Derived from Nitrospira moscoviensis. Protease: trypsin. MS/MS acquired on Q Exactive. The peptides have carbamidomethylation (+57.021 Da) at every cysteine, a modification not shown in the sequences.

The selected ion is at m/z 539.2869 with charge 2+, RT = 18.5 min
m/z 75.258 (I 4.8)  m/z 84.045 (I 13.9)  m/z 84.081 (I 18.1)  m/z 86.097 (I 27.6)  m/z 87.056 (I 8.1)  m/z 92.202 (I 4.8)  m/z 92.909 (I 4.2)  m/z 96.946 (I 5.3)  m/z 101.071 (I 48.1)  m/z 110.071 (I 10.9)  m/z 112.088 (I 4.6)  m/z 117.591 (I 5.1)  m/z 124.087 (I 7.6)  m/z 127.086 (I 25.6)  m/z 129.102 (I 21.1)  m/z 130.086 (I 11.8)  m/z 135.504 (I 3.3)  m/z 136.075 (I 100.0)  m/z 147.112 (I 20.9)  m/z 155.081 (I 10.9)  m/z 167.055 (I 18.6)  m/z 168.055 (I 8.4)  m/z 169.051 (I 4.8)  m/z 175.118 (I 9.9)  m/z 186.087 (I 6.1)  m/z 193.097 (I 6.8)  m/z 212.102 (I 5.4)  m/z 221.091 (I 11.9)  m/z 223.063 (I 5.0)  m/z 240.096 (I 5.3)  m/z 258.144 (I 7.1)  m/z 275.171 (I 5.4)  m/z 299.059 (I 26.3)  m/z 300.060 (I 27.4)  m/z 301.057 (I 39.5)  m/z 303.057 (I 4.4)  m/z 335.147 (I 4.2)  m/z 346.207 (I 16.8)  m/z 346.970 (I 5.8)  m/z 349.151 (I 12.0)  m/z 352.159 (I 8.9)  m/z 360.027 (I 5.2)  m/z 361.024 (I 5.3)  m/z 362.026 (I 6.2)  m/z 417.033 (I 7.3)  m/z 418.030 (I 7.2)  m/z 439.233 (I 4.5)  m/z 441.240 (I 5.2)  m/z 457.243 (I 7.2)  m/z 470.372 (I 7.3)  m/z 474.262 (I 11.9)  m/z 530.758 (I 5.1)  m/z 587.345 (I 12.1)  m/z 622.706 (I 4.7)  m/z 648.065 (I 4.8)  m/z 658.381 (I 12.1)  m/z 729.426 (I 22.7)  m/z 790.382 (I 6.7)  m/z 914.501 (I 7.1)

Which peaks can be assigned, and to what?
147.112 [y1], 275.171 [y2], 346.207 [y3], 474.262 [y4], 587.345 [y5], 658.381 [y6], 729.426 [y7], 914.501 [y9], 221.091 [b2], 349.151 [b3], 129.102 [y1-H2O], 130.086 [y1-NH3], 258.144 [y2-NH3], 457.243 [y4-NH3], 193.097 [a2], 441.240 [LQAQ internal], 84.045 [imm Q-NH3], 84.081 [imm K-NH3], 86.097 [imm L/I], 101.071 [imm Q], 136.075 [imm Y]

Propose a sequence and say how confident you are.
YGQAALQAQK (prob. 0.99)

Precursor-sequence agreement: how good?
Compared with the calculated m/z (539.2880), the error amounts to -2.0 ppm.

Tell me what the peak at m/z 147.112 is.
That peak, m/z 147.112, is y1: the last residue (K), charge 1+.

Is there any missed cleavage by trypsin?
There are none.